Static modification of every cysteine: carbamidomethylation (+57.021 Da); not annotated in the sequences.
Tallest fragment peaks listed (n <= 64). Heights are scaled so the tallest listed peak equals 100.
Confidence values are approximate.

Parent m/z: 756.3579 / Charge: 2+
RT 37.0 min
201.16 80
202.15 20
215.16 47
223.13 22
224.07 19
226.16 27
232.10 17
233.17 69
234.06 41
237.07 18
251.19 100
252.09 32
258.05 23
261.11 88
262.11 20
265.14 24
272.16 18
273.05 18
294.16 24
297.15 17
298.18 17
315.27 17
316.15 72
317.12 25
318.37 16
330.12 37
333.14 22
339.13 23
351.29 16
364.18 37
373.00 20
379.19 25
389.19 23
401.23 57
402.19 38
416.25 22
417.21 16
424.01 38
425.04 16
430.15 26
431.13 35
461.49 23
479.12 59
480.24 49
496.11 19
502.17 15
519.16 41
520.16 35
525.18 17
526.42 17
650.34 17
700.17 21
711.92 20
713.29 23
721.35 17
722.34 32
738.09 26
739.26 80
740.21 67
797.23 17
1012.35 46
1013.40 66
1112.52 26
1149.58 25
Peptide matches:
1. SIEAVSQFDEQMK [fairly confident, 90%]
Chemical formula: C64H102N16O24S; Calculated mass: 1510.6974 Da; Mass error: +2.6 ppm; Share of listed intensity explained: 13%; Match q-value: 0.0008; From protein: UPF0157 protein YqkA (yqkA, P54564); Measured neutral mass: 1510.701 Da
Fragment matches:
* 201.16 = b2
* 330.12 = b3
* 389.19 = y3-NH3
* 401.23 = b4
* 650.34 = y5
* 797.23 = y6
* 1012.35 = y8

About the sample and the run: Taxonomy: Bacillus subtilis subsp. subtilis NCIB 3610 = ATCC 6051 = DSM 10. Sample details: strain: NCIB 3610; material: pellicle biofilm cells; time: 28 h. The digesting enzyme was trypsin. Fragmentation technique: HCD. Expect fragment mass errors of up to 0.5 m/z.